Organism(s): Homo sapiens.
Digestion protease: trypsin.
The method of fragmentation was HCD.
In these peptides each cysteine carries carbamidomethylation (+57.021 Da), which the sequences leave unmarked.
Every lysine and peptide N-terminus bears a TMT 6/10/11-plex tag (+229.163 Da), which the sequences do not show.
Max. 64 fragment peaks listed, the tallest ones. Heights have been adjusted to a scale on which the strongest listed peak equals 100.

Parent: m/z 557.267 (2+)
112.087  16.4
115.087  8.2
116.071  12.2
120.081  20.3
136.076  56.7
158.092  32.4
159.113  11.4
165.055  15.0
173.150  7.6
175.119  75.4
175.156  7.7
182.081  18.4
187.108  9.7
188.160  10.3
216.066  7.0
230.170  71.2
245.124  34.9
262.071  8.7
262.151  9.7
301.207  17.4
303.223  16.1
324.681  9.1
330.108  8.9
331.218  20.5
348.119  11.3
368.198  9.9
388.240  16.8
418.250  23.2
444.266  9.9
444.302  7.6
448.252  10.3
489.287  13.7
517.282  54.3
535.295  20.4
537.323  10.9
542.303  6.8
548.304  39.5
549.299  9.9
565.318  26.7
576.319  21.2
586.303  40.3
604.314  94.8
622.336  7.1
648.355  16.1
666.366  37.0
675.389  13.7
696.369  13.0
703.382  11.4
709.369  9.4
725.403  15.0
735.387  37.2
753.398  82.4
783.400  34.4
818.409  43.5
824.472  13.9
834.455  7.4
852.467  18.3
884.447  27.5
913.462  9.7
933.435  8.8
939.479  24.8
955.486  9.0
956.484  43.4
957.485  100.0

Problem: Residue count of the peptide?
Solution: Residues: 8.

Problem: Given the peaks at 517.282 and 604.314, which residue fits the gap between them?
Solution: Observed difference: 87.032. Matching residue: serine (S). Residue mass: 87.032.

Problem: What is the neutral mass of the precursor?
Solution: 1112.519 Da, where the mass equals 2 times (m/z − 1.00728).

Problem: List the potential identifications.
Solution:
- ASESVDNY, 99%

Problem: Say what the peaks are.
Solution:
ion	m/z
imm. Y	136.076
y1	182.081
tag ion	230.170
b1	301.207
b2	388.240
a3	489.287
b3	517.282
a4	576.319
b4-H2O	586.303
b4	604.314
a5	675.389
b5	703.382
b6	818.409

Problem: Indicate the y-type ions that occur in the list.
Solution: y1.

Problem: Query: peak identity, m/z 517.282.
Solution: For m/z 517.282, the assignment is b3: the first 3 residues (ASE), charge 1+.